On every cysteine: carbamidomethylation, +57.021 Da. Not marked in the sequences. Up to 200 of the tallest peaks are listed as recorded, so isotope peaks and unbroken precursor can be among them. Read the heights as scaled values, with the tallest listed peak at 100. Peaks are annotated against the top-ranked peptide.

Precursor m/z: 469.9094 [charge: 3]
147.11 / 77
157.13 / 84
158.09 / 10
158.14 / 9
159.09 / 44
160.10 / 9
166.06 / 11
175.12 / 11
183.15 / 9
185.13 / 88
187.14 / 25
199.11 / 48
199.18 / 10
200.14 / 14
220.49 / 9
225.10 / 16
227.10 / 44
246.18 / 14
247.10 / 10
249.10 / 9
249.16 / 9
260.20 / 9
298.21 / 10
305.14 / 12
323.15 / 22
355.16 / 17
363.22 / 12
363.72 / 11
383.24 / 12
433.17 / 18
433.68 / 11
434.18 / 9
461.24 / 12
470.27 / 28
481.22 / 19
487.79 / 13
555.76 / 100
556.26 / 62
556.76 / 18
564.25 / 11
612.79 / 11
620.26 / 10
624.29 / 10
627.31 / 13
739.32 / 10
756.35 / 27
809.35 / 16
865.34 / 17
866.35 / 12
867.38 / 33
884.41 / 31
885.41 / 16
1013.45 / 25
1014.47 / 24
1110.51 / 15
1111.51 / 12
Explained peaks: 147.11 -> y1+ +K | 246.18 -> y2+ +V | 383.24 -> y3+ +H | 627.31 -> y5+ +DE | 756.35 -> y6+ +E | 884.41 -> y7+ +Q | 1013.45 -> y8+ +E | 1110.51 -> y9+ +P | 555.76 -> y9++ | 185.13 -> b2+ +LA | 298.21 -> b3+ +L | 739.32 -> y6-NH3+ | 867.38 -> y7-NH3+ | 157.13 -> a2+ | 199.11 -> int(PE-CO) | 227.10 -> int(PE) | 355.16 -> int(PEQ) | 158.14 -> a2+ 13C | 556.26 -> y9++ 13C | 556.76 -> y9++ 13C2 | 885.41 -> y7+ 13C | 1111.51 -> y9+ 13C
Proposed sequence: LALPEQEDEHVK
Confidence in the match: almost certain
Bond coverage: 9 of 11 | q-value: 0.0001 | Precursor neutral mass: 1406.706 Da | Order taken from the database: L1-A2, D8-E9

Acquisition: Recorded for this sample: organism: Plasmodium falciparum; strain: NF54; extract: streptavidin pull-down of biotinylated proteins; method: nanoLC-MS/MS Orbitrap Exploris 480 DDA positive mode. Proteolysis: trypsin. Spectra were acquired by HCD fragmentation.